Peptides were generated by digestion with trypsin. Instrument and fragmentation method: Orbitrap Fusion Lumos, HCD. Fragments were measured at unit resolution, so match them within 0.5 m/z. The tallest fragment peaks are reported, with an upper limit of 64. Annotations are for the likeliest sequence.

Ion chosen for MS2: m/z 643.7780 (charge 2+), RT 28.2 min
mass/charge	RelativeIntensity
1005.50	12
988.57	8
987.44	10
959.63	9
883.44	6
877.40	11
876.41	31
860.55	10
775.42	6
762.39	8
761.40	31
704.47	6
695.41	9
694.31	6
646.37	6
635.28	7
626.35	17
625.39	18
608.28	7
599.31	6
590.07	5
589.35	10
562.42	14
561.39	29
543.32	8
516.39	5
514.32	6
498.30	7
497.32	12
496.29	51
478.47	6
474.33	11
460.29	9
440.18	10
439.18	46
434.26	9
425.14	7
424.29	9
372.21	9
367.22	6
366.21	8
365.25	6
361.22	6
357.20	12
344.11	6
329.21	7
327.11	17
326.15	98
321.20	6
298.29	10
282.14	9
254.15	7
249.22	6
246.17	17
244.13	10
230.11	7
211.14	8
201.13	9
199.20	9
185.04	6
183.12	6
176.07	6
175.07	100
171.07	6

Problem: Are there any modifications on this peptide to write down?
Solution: Yes - cyclisation to pyroglutamate on the N-terminus.

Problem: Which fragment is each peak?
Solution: 175.07 y1, 246.17 y2, 361.22 y3, 474.33 y4, 589.35 y5, 704.47 y6, 761.40 y7, 876.41 y8, 439.18 y8++, 1005.50 y9, 183.12 b2, 282.14 b3, 372.21 y7-H2O++, 987.44 y9-H2O, 254.15 a3, 762.39 y7 isotope, 877.40 y8 isotope

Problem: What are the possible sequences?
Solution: (pyro)-QAVEDGDDLDAR (very strong, 99%)

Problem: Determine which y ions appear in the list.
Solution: y1, y2, y3, y4, y5, y6, y7, y8 and y9.

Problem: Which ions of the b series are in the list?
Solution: b2 and b3.

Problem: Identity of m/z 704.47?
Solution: At m/z 704.47: y6, corresponding to the last 6 residues (DDLDAR), charge 1+.